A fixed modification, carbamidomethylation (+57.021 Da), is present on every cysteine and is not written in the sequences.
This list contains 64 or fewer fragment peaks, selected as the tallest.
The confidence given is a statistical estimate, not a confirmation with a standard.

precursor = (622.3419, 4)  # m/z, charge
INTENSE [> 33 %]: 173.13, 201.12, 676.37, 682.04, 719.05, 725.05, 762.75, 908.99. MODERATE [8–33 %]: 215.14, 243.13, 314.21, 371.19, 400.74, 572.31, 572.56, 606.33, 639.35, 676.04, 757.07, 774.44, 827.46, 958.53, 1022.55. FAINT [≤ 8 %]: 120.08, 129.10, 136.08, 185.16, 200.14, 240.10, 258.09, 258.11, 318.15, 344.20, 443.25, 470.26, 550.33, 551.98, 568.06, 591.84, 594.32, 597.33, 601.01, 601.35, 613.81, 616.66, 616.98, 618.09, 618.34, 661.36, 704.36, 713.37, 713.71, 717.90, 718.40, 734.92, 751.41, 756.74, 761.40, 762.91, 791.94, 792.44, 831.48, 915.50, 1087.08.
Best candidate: TVIEQVYANGIRNIDLHYIVR 0.99
Molecular formula: C112H180N32O32; Intensity explained: 75%; Backbone bonds with an ion: 12 of 20; Measured neutral mass: 2485.338 Da; Order taken from the database: T1-V2, G10-I14, Y18-R21
Identified fragments: 762.75 [y19 3+]; 173.13 [a2]; 201.12 [b2]; 725.05 [y18 3+]; 682.04 [y17 3+]; 908.99 [y15 2+]; 606.33 [y15 3+]; 572.56 [y19 4+ iso1]; 639.35 [y16 3+]; 572.31 [y19 4+]; 958.53 [y16 2+]; 243.13 [internal-IE]; 400.74 [y6 2+]; 1022.55 [y17 2+]; 827.46 [y14 2+]; 371.19 [internal-IEQ]; 215.14 [internal-IE-CO]; 314.21 [b3]; 792.44 [y13 2+ iso1]; 551.98 [y14 3+]; 791.94 [y13 2+]; 618.09 [parent-NH3 4+]; 550.33 [y4]; 1087.08 [y18 2+]; 258.11 [internal-EQ]; 443.25 [b4]; 734.92 [y12 2+]; 618.34 [parent-NH3 4+ iso1]; 344.20 [y5 2+]; 470.26 [internal-VIEQ]; 136.08 [imm. Y]; 240.10 [internal-EQ-H2O]; 915.50 [y7]

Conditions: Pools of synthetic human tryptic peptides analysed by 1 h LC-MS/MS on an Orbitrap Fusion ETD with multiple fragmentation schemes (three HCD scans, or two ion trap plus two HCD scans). Conditions of this sample: run type: standard. Acquired with HCD fragmentation. Origin: chemical peptide synthesis.